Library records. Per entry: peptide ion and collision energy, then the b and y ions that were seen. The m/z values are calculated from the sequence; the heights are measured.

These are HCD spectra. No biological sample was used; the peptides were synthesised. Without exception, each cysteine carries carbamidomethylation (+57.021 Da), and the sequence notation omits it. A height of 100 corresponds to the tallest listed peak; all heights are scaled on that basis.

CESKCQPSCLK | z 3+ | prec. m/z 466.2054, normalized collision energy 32
977.382 1 b8+
892.402 17 y7+
793.297 3 b6+
732.371 3 y6+
665.238 12 b5+
618.789 3 y10++
604.312 100 y5+
554.268 13 y9++
510.752 5 y8++
507.260 35 y4+
505.208 7 b4+
420.228 16 y3+
397.152 2 b6++
377.113 9 b3+
333.123 5 b5++
302.660 15 y5++
290.081 18 b2+
260.197 10 y2+
147.113 15 y1+

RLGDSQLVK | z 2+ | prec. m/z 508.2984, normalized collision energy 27
869.484 94 b8+
859.488 5 y8+
770.416 100 b7+
689.383 3 y6+
657.331 64 b6+
574.356 16 y5+
442.241 29 b4+
435.246 8 b8++
430.248 5 y8++
385.711 22 b7++
359.265 6 y3+
329.169 10 b6++
246.181 39 y2+
147.113 72 y1+

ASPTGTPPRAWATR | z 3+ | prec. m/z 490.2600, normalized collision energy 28
655.852 82 y12++
607.325 100 y11++
556.802 82 y10++
528.291 8 y9++
477.767 26 y8++
357.177 4 b4+
175.119 2 y1+
159.076 12 b2+

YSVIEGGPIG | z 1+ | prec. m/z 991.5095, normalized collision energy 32
916.477 3 b9+
803.393 5 b8+
706.341 11 b7+
649.319 1 b6+
642.346 13 y7+
592.298 7 b5+
529.262 25 y6+
463.255 19 b4+
400.219 16 y5+
350.171 37 b3+
343.198 25 y4+
286.176 100 y3+
251.103 28 b2+
189.123 7 y2+

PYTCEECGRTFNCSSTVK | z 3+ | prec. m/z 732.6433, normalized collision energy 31
1416.636 3 y12+
1049.935 50 y17++
1043.483 3 y9+
968.403 100 y16++
942.435 2 y8+
925.351 3 b15++
917.879 29 y15++
837.864 12 y14++
795.367 4 y7+
780.287 2 b6+
773.343 10 y13++
708.822 7 y12++
681.324 3 y6+
628.806 3 y11++
434.261 4 y4+
362.171 7 b3+
347.229 4 y3+
261.123 24 b2+
246.181 6 y2+
147.113 18 y1+

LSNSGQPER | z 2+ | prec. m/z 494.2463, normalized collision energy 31
874.401 82 y8+
787.369 100 y7+
673.326 61 y6+
586.294 61 y5+
529.273 12 y4+
459.220 2 b5+
437.704 4 y8++
401.214 85 y3+
394.188 8 y7++
337.167 4 y6++
315.166 5 b3+
201.123 37 b2+
175.119 13 y1+

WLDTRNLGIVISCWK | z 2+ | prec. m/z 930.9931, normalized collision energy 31
1561.816 15 y13+
1528.794 26 b13+
1368.763 18 b12+
1281.731 41 b11+
1168.647 41 b10+
1069.579 31 b9+
956.495 13 b8+
837.953 8 y14++
792.407 26 y6+
781.411 18 y13++
723.898 100 y12++
693.339 31 y5+
672.346 10 b5+
584.827 18 b10++
580.255 69 y4+
535.293 13 b9++
493.223 21 y3+
333.192 38 y2+
147.113 28 y1+

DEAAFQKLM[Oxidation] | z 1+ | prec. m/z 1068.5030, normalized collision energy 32
953.476 4 y8+
903.457 64 b8+
824.433 6 y7+
790.373 8 b7+
753.396 9 y6+
682.359 17 y5+
662.278 19 b6+
535.291 26 y4+
534.219 43 b5+
407.232 71 y3+
387.151 100 b4+
316.114 87 b3+
279.137 14 y2+
245.077 23 b2+
166.053 7 y1+

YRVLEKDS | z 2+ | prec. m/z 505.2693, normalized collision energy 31
789.462 29 b6+
661.367 77 b5+
532.324 22 b4+
452.748 100 b7++
419.240 6 b3+
349.172 10 y3+
320.172 9 b2+
221.077 17 y2+
106.050 6 y1+

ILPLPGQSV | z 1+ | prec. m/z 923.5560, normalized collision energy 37
697.388 2 y7+
600.335 6 y6+
487.251 100 y5+
390.198 6 y4+
333.177 9 y3+
324.228 16 b3+
227.175 34 b2+
205.118 7 y2+
118.086 6 y1+

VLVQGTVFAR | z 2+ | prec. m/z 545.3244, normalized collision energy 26
990.573 4 y9+
877.489 66 y8+
778.421 83 y7+
650.362 85 y6+
593.341 9 y5+
497.308 1 b5+
495.790 6 y9++
492.293 7 y4+
440.287 5 b4+
439.248 39 y8++
393.224 9 y3+
389.714 14 y7++
312.228 18 b3+
246.156 4 y2+
213.160 100 b2+
175.119 3 y1+

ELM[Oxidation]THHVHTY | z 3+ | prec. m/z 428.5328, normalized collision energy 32
894.422 3 y7+
793.374 15 y6+
656.315 44 y5+
577.774 6 y9++
551.759 6 b9++
521.232 28 y8++
519.256 16 y4+
501.235 30 b8++
447.714 26 y7++
420.188 47 y3+
397.191 33 y6++
328.661 8 y5++
283.129 95 y2+
243.134 3 b2+
182.081 100 y1+

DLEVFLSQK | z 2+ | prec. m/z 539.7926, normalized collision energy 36
850.467 55 y7+
721.424 49 y6+
622.356 79 y5+
475.287 46 y4+
457.229 4 b4+
362.203 78 y3+
358.161 46 b3+
275.171 20 y2+
229.118 100 b2+
147.113 24 y1+

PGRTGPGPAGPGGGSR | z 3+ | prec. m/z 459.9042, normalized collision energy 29
848.437 39 b10+
812.401 8 y10+
791.416 25 b9+
755.379 6 y9+
658.327 41 y8+
640.826 22 y15++
623.326 91 b7+
612.316 2 y14++
587.290 100 y7+
566.305 2 b6+
530.268 89 y6+
501.759 2 b12++
483.741 1 y12++
473.249 2 b11++
469.252 11 b5+
455.230 6 y11++
433.215 56 y5+
424.722 34 b10++
412.230 1 b4+
406.704 1 y10++
396.212 40 b9++
378.193 26 y9++
376.194 15 y4+
360.693 39 b8++
319.172 3 y3+
312.167 21 b7++
311.183 2 b3+
294.148 28 y7++
283.656 2 b6++
265.638 89 y6++
235.130 4 b5++
175.119 3 y1+
155.081 9 b2+